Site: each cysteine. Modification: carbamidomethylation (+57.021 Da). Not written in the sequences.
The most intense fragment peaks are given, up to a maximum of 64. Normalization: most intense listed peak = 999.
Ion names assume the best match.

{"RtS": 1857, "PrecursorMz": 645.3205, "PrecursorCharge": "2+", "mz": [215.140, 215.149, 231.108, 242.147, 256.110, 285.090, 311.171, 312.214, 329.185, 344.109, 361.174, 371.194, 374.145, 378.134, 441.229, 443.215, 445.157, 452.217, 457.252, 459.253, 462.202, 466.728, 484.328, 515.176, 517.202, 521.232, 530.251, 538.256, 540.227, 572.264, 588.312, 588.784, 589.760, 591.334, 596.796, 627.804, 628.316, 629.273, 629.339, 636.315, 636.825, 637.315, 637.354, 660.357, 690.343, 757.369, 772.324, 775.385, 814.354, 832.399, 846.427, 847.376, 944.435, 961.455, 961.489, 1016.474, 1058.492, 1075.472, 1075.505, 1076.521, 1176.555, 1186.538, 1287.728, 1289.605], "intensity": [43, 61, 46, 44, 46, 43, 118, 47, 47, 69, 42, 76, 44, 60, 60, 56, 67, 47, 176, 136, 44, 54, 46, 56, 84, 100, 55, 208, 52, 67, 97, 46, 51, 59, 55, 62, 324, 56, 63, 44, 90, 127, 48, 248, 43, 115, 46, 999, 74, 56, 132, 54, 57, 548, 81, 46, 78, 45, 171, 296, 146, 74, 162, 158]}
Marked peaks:
y6 660.357
y7 775.385
y8 961.455
y9 1075.505
y9^2 538.256
y10 1176.555
y10^2 588.784
b2 215.140
b3 329.185
y7-H2O 757.369
y8-NH3 944.435
y9-NH3 1058.492
b3-H2O 311.171
p-H2O^2 636.315
AEEL internal 443.215
DAEE internal 445.157
TNWD internal 517.202
Best candidate: LTNWDAEELAK
P(correct): 99%
Modified residues: none | Precursor mass error: -2.7 ppm | Matched intensity: 45% | Bonds covered: 5 of 10 | Species: Brucella abortus | Order taken from the database: A6-K11

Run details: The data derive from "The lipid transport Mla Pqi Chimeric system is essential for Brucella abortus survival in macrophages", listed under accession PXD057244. The biological material was derived from Brucella abortus. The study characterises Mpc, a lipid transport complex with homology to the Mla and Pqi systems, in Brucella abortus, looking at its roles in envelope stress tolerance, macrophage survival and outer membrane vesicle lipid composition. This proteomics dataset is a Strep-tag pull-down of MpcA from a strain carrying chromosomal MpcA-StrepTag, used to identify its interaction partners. Recorded for this sample: material: cell lysate; extract: Strep-tag affinity pull-down of MpcA (MagStrep XT beads). The peptides result from digestion with trypsin. The mass spectrometer used for acquisition was timsTOF Pro.